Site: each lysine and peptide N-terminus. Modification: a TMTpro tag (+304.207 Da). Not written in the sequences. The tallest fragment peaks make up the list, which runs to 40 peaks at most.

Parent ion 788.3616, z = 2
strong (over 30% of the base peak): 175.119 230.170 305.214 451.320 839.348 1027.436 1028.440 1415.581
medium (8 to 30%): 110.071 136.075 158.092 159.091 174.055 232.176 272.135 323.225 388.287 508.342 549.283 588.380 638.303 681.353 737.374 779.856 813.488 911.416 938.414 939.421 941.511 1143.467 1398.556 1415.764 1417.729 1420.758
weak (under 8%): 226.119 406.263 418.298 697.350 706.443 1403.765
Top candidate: EDGGGW[Dioxidation]WYNR
Confidence in the match: 0.40
Not ruled out: none
Annotated peaks: 136.075 is immonium Y | 158.092 is y1-NH3 | 159.091 is immonium W | 175.119 is y1 | 272.135 is y2-NH3 | 305.214 is tag ion | 406.263 is a1 | 549.283 is b2 | 638.303 is y4 | 839.348 is y5-NH3 | 938.414 is b6 | 1027.436 is y8

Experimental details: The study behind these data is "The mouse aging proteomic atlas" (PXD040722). Organism of origin: Mus musculus. Conditions of this sample: strain: C57BL/6J; genotype: wild type; mixed in run: ages 6, 15, 24 and 30 months. The protein sample was treated with trypsin for digestion. For these measurements the instrument was Orbitrap Fusion Lumos.